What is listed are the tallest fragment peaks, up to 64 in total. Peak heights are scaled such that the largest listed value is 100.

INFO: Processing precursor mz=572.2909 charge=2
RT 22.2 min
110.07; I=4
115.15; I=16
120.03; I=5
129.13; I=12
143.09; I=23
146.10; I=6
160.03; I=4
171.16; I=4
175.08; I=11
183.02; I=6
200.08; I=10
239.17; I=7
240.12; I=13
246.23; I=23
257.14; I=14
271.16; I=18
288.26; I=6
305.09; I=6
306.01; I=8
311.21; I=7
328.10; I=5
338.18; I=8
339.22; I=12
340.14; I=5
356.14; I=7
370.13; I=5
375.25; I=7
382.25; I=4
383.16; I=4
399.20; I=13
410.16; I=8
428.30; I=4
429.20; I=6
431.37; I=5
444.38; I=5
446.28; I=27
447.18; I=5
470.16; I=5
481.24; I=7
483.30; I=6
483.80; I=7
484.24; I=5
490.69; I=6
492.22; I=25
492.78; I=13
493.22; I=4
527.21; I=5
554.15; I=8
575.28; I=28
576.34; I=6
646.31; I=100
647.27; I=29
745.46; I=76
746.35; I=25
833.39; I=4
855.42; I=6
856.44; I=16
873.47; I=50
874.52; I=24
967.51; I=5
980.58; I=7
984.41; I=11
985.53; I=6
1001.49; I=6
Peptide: AAQQVAEAEAR
Match probability: 99%
Competing matches: none found
Modifications: none; Error: -0.7 ppm; Share of listed intensity explained: 70%; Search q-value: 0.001; Organism: Chlamydomonas reinhardtii; Neutral mass: 1142.567 Da
Marked peaks:
- a2, 115.15
- b2, 143.09
- y1, 175.08
- y2, 246.23
- b3, 271.16
- y5^2+, 288.26
- y3, 375.25
- b4-NH3, 382.25
- b4, 399.20
- y4-NH3, 429.20
- y4, 446.28
- y4 13C, 447.18
- b5-NH3, 481.24
- y9-H2O^2+, 492.22
- y5, 575.28
- y5 13C, 576.34
- y6, 646.31
- y6 13C, 647.27
- y7, 745.46
- y7 13C, 746.35
- y8-H2O, 855.42
- y8-NH3, 856.44
- y8, 873.47
- y8 13C, 874.52
- y9-NH3, 984.41
- y9-NH3 13C, 985.53
- y9, 1001.49

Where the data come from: The sample is from Chlamydomonas reinhardtii. Recorded for this sample: material: cells; genotype: expressing Venus-3xFLAG-tagged chloroplast protein; treatment: anti-FLAG affinity purification; medium: TP medium, air bubbling, 150 umol photons m-2 s-1 light; extract: FLAG pull-down eluate, in-gel tryptic digest. Proteins were digested with trypsin. Data were collected on Orbitrap Fusion Lumos. Fragment m/z values are accurate only to about 0.5.